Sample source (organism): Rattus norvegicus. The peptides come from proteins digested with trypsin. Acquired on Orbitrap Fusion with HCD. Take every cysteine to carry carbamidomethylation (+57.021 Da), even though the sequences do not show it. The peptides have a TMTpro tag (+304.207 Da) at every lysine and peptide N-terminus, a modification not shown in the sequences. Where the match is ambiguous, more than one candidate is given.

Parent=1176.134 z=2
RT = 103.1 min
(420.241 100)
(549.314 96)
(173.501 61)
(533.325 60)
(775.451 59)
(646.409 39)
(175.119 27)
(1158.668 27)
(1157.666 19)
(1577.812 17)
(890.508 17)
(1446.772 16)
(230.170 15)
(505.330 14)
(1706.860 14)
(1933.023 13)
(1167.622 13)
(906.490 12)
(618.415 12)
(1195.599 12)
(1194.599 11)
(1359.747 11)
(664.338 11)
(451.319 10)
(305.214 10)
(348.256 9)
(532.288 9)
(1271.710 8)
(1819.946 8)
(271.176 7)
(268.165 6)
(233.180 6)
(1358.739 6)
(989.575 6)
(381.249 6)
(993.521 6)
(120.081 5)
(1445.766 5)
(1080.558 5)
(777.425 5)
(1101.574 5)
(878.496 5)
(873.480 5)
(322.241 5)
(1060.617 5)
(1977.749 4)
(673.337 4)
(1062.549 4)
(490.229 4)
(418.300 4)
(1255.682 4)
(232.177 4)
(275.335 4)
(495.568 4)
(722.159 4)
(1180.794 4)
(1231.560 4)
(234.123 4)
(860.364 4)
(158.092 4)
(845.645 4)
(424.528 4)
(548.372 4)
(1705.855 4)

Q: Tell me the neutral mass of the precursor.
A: Applying (m/z − 1.00728) × 2 yields 2350.253 Da.

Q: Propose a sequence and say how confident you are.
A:
  DLIEMSSNPAVLLDNFLR - confident

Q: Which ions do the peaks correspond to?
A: 120.081 is imm. F, 158.092 is y1-17, 175.119 is y1, 268.165 is internal-PAV, 271.176 is y2-17, 305.214 is tag ion, 381.249 is internal-PAVL, 420.241 is b1, 490.229 is internal-LDNF, 505.330 is a2, 532.288 is y4-17, 533.325 is b2, 549.314 is y4, 618.415 is a3, 646.409 is b3, 664.338 is y5, 775.451 is b4, 777.425 is y6, 873.480 is y7-17, 878.496 is a5, 890.508 is y7, 906.490 is b5, 989.575 is y8, 993.521 is b6, 1060.617 is y9, 1062.549 is b7-18, 1080.558 is b7, 1157.666 is y10, 1167.622 is prec-17^2, 1194.599 is b8, 1195.599 is b8 iso1, 1271.710 is y11, 1358.739 is y12, 1445.766 is y13, 1705.855 is y15

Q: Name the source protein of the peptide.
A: Disintegrin and metalloproteinase domain-containing protein 15 (Adam15, Q9QYV0), residues 271 to 288.

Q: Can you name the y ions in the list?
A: y1, y4, y5, y6, y7, y8, y9, y10, y11, y12, y13 and y15.

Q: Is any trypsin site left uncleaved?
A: No missed cleavages.